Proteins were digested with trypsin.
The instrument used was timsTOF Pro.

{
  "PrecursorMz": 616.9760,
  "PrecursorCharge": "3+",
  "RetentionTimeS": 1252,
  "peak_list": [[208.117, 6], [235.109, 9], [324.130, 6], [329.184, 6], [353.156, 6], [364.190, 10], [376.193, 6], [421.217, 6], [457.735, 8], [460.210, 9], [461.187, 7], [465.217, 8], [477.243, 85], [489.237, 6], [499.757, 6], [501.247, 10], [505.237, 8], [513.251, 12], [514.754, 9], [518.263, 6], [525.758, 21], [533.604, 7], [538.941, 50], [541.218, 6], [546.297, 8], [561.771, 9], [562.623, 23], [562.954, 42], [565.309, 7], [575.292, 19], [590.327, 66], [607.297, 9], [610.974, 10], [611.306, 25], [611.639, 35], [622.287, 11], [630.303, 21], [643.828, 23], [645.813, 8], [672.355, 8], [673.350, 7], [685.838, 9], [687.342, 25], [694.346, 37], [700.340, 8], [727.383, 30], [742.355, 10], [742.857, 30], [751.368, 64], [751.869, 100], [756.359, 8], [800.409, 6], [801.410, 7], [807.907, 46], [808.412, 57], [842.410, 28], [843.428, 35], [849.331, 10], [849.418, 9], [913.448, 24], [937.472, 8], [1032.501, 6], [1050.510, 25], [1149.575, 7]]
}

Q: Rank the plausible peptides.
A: YAINTHVHADHITGSGR
Chance of being right: 0.99

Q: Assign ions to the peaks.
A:
m/z 235.109: b_2
m/z 324.130: internal-HAD
m/z 329.184: internal-INT
m/z 353.156: internal-NTH
m/z 364.190: y_7 2+
m/z 376.193: y_4
m/z 460.210: y_5-NH3
m/z 461.187: internal-HADH
m/z 477.243: y_5
m/z 501.247: y_14 3+
m/z 525.758: y_10 2+
m/z 538.941: y_15 3+
m/z 561.771: b_10 2+
m/z 562.623: y_16 3+
m/z 562.954: y_16 3+ isotope
m/z 575.292: y_11 2+
m/z 590.327: y_6
m/z 610.974: p-H2O 3+
m/z 611.306: p-NH3 3+
m/z 611.639: p-NH3 3+ isotope
m/z 630.303: b_11 2+
m/z 643.828: y_12 2+
m/z 685.838: y_13-NH3 2+
m/z 694.346: y_13 2+
m/z 700.340: b_6
m/z 727.383: y_7
m/z 742.355: y_14-H2O 2+
m/z 742.857: y_14-NH3 2+
m/z 751.368: y_14 2+
m/z 751.869: y_14 2+ isotope
m/z 807.907: y_15 2+
m/z 808.412: y_15 2+ isotope
m/z 842.410: y_8
m/z 843.428: y_16 2+
m/z 913.448: y_9
m/z 1032.501: y_10-H2O
m/z 1050.510: y_10
m/z 1149.575: y_11